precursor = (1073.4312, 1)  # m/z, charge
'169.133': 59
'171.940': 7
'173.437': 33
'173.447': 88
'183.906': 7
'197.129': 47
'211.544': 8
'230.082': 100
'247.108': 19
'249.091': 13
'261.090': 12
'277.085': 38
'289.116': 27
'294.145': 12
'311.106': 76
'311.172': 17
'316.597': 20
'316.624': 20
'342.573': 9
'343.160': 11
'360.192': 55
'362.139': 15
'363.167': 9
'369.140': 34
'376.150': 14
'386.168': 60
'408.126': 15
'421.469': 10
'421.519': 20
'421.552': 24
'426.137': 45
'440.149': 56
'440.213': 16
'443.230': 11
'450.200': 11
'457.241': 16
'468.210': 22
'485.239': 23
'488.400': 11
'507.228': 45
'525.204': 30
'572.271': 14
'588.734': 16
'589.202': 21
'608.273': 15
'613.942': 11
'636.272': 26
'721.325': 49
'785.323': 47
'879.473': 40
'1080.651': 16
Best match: SSNPVYM[Oxidation]EM 0.50; or SSNPVYMEM[Oxidation] 0.50
These differ only in where the modification sits.
From protein: BLOC-2 complex member HPS5 (HPS5, Q9UPZ3)
Protein's organism: Homo sapiens
Measured neutral mass: 1072.424 Da
Peak assignments (best match):
386.17: b(4)
721.33: y(6)-64
785.32: y(6)
426.14: y(3)
369.14: b(4)-17
525.20: y(4)-64
289.12: b(3)
485.24: b(5)
468.21: b(5)-17
589.20: y(4)
457.24: a(5)
408.13: y(3)-18
362.14: y(3)-64
261.09: y(2)-18

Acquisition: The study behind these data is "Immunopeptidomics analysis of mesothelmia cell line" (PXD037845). The specimen is from Homo sapiens. Digestion: none; peptides measured without protease treatment. The measurements were made on Orbitrap Fusion.